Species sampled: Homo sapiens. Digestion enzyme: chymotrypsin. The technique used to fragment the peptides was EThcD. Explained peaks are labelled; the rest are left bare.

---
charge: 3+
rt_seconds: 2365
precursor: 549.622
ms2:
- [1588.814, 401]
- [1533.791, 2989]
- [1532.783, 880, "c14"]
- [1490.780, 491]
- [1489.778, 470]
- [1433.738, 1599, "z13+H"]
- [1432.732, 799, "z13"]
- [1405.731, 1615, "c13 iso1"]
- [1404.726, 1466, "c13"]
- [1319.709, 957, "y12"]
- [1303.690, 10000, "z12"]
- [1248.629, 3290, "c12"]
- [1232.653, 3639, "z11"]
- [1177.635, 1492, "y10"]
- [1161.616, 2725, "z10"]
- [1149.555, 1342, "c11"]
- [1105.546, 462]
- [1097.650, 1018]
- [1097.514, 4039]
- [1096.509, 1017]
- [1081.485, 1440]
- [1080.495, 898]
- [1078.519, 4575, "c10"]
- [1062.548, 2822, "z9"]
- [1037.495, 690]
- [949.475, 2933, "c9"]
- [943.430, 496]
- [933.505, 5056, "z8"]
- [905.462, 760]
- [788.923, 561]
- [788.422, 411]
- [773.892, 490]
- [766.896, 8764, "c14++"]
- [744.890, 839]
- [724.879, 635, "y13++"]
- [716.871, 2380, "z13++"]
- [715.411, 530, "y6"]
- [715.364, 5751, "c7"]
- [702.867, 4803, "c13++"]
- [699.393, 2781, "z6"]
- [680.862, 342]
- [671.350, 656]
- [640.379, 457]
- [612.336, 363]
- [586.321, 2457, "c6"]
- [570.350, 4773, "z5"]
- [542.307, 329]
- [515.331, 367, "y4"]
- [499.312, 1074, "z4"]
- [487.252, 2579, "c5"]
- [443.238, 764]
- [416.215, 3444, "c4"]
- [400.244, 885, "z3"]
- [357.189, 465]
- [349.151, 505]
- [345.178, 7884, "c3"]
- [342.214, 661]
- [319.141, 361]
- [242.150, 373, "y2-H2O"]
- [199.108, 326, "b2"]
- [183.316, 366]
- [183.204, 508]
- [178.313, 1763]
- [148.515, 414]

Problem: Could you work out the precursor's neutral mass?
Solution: Subtract 1.00728 from the m/z and multiply the result by 3: 1645.844 Da.

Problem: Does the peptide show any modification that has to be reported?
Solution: Nope.

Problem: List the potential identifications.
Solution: TPEAAVEHPEAVRQL (very high)

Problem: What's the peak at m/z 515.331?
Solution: It is y4 at m/z 515.331: the last 4 residues (VRQL), charge 1+.